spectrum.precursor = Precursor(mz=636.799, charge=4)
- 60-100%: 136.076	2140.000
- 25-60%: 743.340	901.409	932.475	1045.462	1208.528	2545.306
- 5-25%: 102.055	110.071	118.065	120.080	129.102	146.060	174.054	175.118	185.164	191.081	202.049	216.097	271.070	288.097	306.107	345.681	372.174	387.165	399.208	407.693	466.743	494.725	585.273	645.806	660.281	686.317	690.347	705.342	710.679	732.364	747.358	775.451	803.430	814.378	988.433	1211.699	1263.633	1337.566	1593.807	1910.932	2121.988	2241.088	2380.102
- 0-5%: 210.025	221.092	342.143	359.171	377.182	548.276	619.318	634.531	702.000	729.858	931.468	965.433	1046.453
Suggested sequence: W(+31.99)SVPLGHVDAIEYGSSAGTGEHSR
Reliability: 90%
Molecular formula: C109H162N32O39
Monoisotopic mass: 2543.1677 Da
Intensity explained: 65%
Backbone bonds with an ion: 14 of 23
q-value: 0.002
Protein: Rho guanine nucleotide exchange factor 10 (ARHGEF10, O15013)
Position in protein: 698-721
Observed mass: 2543.167 Da
Order not fixed by the main ion series: W1-S2, P4-L5, G6-I11, G20-E21, H22-S23
Annotated peaks:
102.055 Imm-E
110.071 Imm-H
136.076 Imm-Y
175.118 y1
191.081 a1
216.097 int(SAG)
221.092 int(YG)
288.097 b2-H2O
306.107 b2
372.174 y7(2+)
377.182 a3
387.165 b3-H2O
399.208 y3
407.693 y8(2+)
494.725 y10(2+)
585.273 y5
619.318 int(PLGHVD)
660.281 y13-H2O(2+)
686.317 y6
743.340 y7
814.378 y8
901.409 y9
965.433 y19(2+)
988.433 y10
1045.462 y11
1208.528 y12
1337.566 y13
2121.988 y21-H2O
2140.000 y21

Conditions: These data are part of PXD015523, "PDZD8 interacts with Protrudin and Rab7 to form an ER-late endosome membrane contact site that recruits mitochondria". The sample was taken from Homo sapiens. The peptides result from digestion with trypsin. Measured on Q Exactive Plus. The peak lists were processed by MaxQuant, which moves fragments of known charge to their 1+ m/z.